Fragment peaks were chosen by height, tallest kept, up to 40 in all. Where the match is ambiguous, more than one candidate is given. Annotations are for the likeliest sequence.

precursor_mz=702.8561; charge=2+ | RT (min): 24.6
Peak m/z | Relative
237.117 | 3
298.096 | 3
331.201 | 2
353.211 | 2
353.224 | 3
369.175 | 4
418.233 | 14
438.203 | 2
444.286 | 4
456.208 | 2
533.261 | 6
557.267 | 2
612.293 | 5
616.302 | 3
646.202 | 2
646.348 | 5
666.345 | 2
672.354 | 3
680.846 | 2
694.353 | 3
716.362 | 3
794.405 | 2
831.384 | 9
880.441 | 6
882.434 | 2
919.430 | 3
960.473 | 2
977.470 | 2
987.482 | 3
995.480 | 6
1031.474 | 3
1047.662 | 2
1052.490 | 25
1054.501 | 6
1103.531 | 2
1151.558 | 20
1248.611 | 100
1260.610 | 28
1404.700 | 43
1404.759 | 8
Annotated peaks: 331.201 y3, 418.233 y4, 533.261 y5, 646.348 y6, 880.441 y8, 995.480 y9, 1052.490 y10, 1151.558 y11, 1248.611 y12, 353.224 b3, 612.293 b6, 987.482 b9, 977.470 y9-H2O, 616.302 y12-NH3(2+), 694.353 precursor-NH3(2+), 1404.700 precursor, 456.208 internal-PVGDS
Call: (cam)-VPVGDSFLDSPSK
How sure: 90%
Chemical formula: C62H97N15O22
Calculated monoisotopic mass: 1403.6933 Da
Protein's organism: Mus musculus

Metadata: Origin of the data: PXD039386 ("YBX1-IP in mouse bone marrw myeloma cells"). Taxonomy: Mus musculus. Experimental condition: material: bone marrow myeloma cells; treatment: immunoprecipitation with anti-YBX1 antibody; extract: YBX1 immunoprecipitate, in-gel trypsin digest. Peptides were generated by digestion with trypsin. Spectra were recorded on Q Exactive HF using CID fragmentation.